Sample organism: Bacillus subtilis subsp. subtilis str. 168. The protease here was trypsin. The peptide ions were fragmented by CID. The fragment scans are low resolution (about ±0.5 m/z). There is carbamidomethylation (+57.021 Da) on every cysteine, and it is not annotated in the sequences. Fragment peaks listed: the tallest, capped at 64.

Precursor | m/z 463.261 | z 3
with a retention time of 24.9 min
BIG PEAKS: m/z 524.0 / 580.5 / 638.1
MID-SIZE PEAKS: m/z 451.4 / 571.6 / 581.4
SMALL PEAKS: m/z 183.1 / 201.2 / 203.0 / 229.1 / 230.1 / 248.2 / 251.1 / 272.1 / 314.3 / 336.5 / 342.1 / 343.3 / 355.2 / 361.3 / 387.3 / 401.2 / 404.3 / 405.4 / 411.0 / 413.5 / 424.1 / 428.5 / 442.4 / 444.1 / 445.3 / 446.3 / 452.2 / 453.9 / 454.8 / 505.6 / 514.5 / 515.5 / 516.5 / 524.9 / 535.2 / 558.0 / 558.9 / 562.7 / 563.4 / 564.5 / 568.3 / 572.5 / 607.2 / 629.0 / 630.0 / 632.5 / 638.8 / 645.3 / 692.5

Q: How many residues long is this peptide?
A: 12 amino acid residues.

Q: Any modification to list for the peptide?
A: None to report.

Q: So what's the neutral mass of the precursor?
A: 1386.761 Da, found by subtracting 1.00728 from the m/z and multiplying the difference by 3.

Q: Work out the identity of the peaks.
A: 248.2 (y2); 563.4 (y5); 524.0 (y9++); 638.1 (y11++); 342.1 (b3); 514.5 (b9++); 445.3 (y4-NH3); 629.0 (y11-H2O++); 446.3 (y4-NH3 13C)

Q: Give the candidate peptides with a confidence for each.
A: LLDIPCITTITK (prob. 99%)